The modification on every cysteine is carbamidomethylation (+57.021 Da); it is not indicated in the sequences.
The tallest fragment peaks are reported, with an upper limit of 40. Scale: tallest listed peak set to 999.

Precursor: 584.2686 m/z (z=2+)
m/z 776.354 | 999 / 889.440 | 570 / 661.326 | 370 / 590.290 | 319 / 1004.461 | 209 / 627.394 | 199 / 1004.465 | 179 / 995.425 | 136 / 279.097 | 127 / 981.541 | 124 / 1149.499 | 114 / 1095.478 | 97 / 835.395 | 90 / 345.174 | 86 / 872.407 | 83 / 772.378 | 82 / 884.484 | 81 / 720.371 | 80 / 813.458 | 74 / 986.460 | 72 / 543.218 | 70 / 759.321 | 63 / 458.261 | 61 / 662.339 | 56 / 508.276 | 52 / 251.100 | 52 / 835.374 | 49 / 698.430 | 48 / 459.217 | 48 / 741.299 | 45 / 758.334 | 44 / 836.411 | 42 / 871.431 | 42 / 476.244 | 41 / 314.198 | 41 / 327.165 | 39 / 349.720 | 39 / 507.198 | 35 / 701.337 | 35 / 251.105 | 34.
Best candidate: YDIDANNQSK [99%]
Molecular formula: C48H74N14O20; Precursor mass error: +1.9 ppm; Bonds covered: 6 of 9; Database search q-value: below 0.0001
Ion assignments:
m/z 776.354 | 999 (y7) / 889.440 | 570 (y8) / 661.326 | 370 (y6) / 590.290 | 319 (y5) / 1004.461 | 209 (?) / 627.394 | 199 (?) / 1004.465 | 179 (y9) / 995.425 | 136 (?) / 279.097 | 127 (b2) / 981.541 | 124 (?) / 1149.499 | 114 (?) / 1095.478 | 97 (?) / 835.395 | 90 (?) / 345.174 | 86 (y3-NH3) / 872.407 | 83 (y8-NH3) / 772.378 | 82 (?) / 884.484 | 81 (?) / 720.371 | 80 (?) / 813.458 | 74 (?) / 986.460 | 72 (y9-H2O) / 543.218 | 70 (?) / 759.321 | 63 (y7-NH3) / 458.261 | 61 (?) / 662.339 | 56 (?) / 508.276 | 52 (?) / 251.100 | 52 (?) / 835.374 | 49 (?) / 698.430 | 48 (?) / 459.217 | 48 (y4-NH3) / 741.299 | 45 (?) / 758.334 | 44 (?) / 836.411 | 42 (?) / 871.431 | 42 (y8-H2O) / 476.244 | 41 (y4) / 314.198 | 41 (?) / 327.165 | 39 (?) / 349.720 | 39 (?) / 507.198 | 35 (?) / 701.337 | 35 (?) / 251.105 | 34 (a2).

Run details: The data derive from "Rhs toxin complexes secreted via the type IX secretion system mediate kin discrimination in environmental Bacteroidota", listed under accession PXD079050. This sample is of Chryseobacterium nematophagum origin. Enzymatic digestion was performed using trypsin. Analysis was carried out on timsTOF HT.